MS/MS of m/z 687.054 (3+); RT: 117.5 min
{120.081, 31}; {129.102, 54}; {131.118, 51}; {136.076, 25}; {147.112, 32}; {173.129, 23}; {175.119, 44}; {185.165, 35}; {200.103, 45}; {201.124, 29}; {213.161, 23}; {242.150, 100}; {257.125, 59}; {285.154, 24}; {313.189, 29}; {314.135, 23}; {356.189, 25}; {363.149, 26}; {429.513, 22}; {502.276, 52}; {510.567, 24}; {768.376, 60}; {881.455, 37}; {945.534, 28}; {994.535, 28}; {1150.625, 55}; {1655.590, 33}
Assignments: 175.119: y1 | 200.103: int. GAA | 242.150: b2 | 257.125: int. AQG | 285.154: int. QGV | 313.189: b3 | 502.276: y5 | 768.376: y7 | 881.455: y8 | 994.535: y9 | 1150.625: y11
Peptide: LQAQGVQAIGVLIHEGAAQR 0.90
Modified residues: none
Elemental formula: C89H151N29O27
Theoretical neutral mass: 2058.1334 Da
Protein match: Secreted 5'-nucleotidase (PMI0047, B4F2Y3)
Protein positions: 215-234
Species: Proteus mirabilis
Measured neutral mass: 2058.140 Da
Order not shown by the fragments: L1-Q2, Q4-I9, G10-V11, H14-E15, G16-Q19

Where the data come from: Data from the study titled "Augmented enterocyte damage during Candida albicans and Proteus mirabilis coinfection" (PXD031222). Species listed for the study: Candida albicans and Proteus mirabilis HI4320. Sample conditions: strain: HI4320; medium: KBM cell culture medium; treatment: none (unconditioned medium); time: 5 h. Enzyme used for proteolysis: trypsin. Spectra were acquired on Q Exactive HF.